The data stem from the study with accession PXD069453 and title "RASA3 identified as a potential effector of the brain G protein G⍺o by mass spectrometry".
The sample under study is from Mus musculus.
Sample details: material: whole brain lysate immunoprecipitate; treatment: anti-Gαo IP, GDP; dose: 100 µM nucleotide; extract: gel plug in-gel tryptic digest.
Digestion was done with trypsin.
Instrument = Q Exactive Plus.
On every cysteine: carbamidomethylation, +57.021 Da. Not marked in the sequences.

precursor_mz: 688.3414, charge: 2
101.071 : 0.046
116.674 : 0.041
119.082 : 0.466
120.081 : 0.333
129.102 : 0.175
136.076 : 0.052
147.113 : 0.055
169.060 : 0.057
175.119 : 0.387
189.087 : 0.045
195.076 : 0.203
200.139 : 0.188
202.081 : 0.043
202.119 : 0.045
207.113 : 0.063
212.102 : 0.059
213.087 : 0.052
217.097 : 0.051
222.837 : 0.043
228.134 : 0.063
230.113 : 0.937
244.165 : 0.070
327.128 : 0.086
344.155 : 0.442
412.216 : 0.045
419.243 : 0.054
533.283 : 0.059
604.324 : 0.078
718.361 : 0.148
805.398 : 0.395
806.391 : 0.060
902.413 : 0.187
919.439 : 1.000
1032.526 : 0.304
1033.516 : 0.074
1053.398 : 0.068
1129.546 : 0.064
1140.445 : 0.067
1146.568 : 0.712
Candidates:
#1 TQNINSNANMLR | 99%
PTMs: none
Intensity explained: 73%
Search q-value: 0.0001
Protein match: Cytoskeleton-associated protein 5 (Ckap5, A2AGT5)
Position in protein: 1442-1453
Taxon: Mus musculus
Measured neutral mass: 1374.668 Da
Matched peaks: 175.12 [y1]; 419.24 [y3]; 533.28 [y4]; 604.32 [y5]; 718.36 [y6]; 805.40 [y7]; 919.44 [y8]; 1032.53 [y9]; 1146.57 [y10]; 230.11 [b2]; 344.16 [b3]; 902.41 [y8-NH3]; 1129.55 [y10-NH3]; 212.10 [b2-H2O]; 213.09 [b2-NH3]; 327.13 [b3-NH3]; 202.12 [a2]; 200.14 [internal NI-CO]; 202.08 [internal NS]; 228.13 [internal NI]; 101.07 [immonium Q]